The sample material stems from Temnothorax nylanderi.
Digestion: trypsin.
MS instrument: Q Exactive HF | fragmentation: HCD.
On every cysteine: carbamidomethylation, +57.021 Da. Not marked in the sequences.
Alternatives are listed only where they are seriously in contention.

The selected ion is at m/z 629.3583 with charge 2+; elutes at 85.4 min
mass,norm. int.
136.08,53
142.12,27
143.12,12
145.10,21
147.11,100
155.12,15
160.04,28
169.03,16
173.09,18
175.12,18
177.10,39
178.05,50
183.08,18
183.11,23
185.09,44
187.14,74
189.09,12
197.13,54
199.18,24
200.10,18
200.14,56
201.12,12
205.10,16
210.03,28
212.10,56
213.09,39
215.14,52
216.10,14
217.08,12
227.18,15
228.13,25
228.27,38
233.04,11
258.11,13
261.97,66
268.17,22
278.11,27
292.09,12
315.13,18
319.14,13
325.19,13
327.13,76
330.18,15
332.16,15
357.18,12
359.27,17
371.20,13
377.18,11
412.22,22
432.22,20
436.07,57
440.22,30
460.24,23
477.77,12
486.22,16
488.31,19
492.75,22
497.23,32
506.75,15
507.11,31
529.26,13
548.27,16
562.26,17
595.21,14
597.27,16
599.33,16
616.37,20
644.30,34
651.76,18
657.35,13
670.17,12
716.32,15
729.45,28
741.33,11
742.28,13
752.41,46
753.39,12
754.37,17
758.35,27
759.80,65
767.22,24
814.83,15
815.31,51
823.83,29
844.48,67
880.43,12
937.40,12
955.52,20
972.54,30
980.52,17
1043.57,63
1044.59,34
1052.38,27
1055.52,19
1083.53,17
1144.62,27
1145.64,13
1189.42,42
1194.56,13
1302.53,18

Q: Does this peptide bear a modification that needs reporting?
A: No, there is none to report.

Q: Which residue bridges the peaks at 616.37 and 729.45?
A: Observed difference: 113.08. Matching residue: leucine or isoleucine (L/I). Residue mass: 113.08.

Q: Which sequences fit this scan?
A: ITAQDLQELVK
Certainty: 0.99
Not ruled out: none found

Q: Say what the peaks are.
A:
| m/z | ion |
|---|---|
| 147.11 | y1 |
| 187.14 | a2 |
| 197.13 | b2-H2O |
| 215.14 | b2 |
| 268.17 | b3-H2O |
| 315.13 | internal AQD |
| 357.18 | internal QDL |
| 359.27 | y3 |
| 371.20 | internal LQE |
| 477.77 | y8-H2O++ |
| 488.31 | y4 |
| 529.26 | b5 |
| 616.37 | y5 |
| 729.45 | y6 |
| 844.48 | y7 |
| 955.52 | y8-NH3 |
| 972.54 | y8 |
| 1043.57 | y9 |
| 1144.62 | y10 |

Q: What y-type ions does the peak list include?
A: y1, y3, y4, y5, y6, y7, y8, y9 and y10.

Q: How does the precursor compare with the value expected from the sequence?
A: That is an error of +3.5 ppm, since the calculated m/z is 629.3561.

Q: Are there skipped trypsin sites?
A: No.